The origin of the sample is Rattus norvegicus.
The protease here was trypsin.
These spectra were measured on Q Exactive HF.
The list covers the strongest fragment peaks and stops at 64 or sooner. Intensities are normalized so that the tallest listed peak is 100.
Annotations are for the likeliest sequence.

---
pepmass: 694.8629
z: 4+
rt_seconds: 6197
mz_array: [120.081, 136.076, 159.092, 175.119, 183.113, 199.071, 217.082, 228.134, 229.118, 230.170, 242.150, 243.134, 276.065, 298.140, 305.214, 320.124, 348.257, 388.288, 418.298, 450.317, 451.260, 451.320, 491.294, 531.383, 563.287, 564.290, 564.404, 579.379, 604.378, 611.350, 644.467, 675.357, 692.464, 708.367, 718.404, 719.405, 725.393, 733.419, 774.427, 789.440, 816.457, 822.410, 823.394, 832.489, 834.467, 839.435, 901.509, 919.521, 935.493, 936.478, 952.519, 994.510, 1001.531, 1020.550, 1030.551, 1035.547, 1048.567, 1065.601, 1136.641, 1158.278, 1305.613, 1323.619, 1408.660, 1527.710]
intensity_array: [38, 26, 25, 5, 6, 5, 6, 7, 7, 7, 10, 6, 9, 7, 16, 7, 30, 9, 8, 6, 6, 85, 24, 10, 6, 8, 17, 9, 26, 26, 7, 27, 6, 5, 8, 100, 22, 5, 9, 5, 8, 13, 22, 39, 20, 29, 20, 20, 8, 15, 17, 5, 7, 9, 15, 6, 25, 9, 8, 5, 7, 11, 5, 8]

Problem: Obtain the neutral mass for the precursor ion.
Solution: Neutral mass: 2775.422 Da; formula: (m/z − 1.00728) × 4.

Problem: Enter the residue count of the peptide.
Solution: It has 18 residues.

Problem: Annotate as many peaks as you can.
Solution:
451.320: y(1) +K[TMTpro]
611.350: y(2) +C[Carbamidomethyl]
725.393: y(3) +N
839.435: y(4) +N
952.519: y(5) +L
1065.601: y(6) +L
1136.641: y(7) +A
491.294: b(1) +[TMTpro]-W
604.378: b(2) +I
719.405: b(3) +D
832.489: b(4) +L
919.521: b(5) +S
1048.567: b(6) +E
1323.619: b(8) +C[Carbamidomethyl]D
1527.710: b(10) +FG
708.367: y(3)-NH3
822.410: y(4)-NH3
935.493: y(5)-NH3
901.509: b(5)-H2O
1030.551: b(6)-H2O
1305.613: b(8)-H2O
199.071: internal SE-H2O
217.082: internal SE
228.134: internal LN
229.118: internal ID
242.150: internal GLA
276.065: internal C[Carbamidomethyl]D
320.124: internal DFG
120.081: Imm-F
159.092: Imm-W
305.214: intact tag

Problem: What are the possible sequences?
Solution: [TMTpro]-WIDLSEC[Carbamidomethyl]DFGLALLNNC[Carbamidomethyl]K[TMTpro], 99%

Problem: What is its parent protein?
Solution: Alpha-mannosidase 2C1 (Man2c1, P21139), residues 855 to 872.

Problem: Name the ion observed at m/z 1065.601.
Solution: m/z 1065.601, ion y(6), the last 6 residues (LLNNCK), charge 1+.